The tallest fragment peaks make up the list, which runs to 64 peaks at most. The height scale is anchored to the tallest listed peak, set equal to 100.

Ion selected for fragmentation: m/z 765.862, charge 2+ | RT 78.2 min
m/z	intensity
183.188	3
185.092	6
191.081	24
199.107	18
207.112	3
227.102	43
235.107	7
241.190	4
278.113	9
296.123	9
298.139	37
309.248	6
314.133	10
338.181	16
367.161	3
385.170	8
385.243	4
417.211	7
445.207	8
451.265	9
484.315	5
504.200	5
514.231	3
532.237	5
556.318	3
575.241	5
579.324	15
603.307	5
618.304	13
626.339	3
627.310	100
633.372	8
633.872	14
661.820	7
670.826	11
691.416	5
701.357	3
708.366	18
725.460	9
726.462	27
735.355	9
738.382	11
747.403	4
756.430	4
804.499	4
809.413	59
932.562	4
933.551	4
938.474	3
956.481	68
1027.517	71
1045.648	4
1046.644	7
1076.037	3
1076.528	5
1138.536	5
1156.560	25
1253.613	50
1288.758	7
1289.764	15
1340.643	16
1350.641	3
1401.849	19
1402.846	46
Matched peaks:
627.310,y10^2
1027.517,y8
956.481,y7
809.413,y6
1253.613,y10
227.102,int PE
298.139,int PEA
1156.560,y9
191.081,b1
708.366,y5
199.107,int PE-28
338.181,y2
1340.643,y11
579.324,y4
618.304,y10-18^2
670.826,y11^2
314.133,int SPE
278.113,b2
451.265,y3
296.123,int SPE-18
445.207,int PEAF
385.170,int SPEA
661.820,y11-18^2
185.092,int SP
575.241,b5
938.474,y7-18
Proposed sequence: [Carbamyl]-FSPEAFTEQLYR, very strong, 99%
Modifications: carbamylation on the N-terminus
Explained intensity: 70%
Backbone bonds with an ion: 10 of 11
From protein: Alpha-1,3/1,6-mannosyltransferase ALG2 (ALG2, Q9H553)
Residues: 398-409
Order not fixed by the main ion series: Y11-R12

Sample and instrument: Biological source: Homo sapiens. Conditions of this sample: strain: BT-474; material: cultured breast cancer cells; extract: full proteome, hydrophilic strong anion exchange fractionation; fraction: 17. Proteolysis was carried out with trypsin. Fragmentation technique: HCD.